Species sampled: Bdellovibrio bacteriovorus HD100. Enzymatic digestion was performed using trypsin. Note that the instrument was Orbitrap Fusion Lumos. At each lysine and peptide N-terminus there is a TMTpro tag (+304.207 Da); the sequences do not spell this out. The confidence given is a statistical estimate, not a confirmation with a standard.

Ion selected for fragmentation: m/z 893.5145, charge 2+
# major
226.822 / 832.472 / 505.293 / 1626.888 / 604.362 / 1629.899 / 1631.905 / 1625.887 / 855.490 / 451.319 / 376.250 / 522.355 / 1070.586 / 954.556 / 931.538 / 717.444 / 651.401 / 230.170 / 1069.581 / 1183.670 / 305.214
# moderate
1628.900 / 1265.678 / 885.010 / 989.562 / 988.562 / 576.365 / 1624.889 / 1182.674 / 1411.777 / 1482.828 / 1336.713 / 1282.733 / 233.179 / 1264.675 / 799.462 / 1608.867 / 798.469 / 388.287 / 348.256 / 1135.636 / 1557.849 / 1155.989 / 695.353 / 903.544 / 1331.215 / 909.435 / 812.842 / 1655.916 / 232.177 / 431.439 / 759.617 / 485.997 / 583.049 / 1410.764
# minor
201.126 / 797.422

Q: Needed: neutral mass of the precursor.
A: 1785.014 Da, from (m/z − 1.00728) × 2.

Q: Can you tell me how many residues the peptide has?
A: 11 residues in total.

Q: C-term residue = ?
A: The residue is lysine (K).

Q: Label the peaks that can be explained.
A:
  451.319 y1 +K
  522.355 y2 +A
  651.401 y3 +E
  798.469 y4 +F
  855.490 y5 +G
  954.556 y6 +V
  1069.581 y7 +D
  1182.674 y8 +I
  1410.764 y10 +EV
  376.250 b1 +A
  505.293 b2 +E
  604.362 b3 +V
  717.444 b4 +I
  832.472 b5 +D
  931.538 b6 +V
  988.562 b7 +G
  1135.636 b8 +F
  1264.675 b9 +E
  348.256 a1
  576.365 a3
  903.544 a6
  885.010 p-NH3^2+
  305.214 whole tag
  989.562 b7 13C

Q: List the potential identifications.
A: AEVIDVGFEAK
Chance of being right: 0.99

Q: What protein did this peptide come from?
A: MaoC family protein (maoC, Q6MPS9), residues 2 to 12.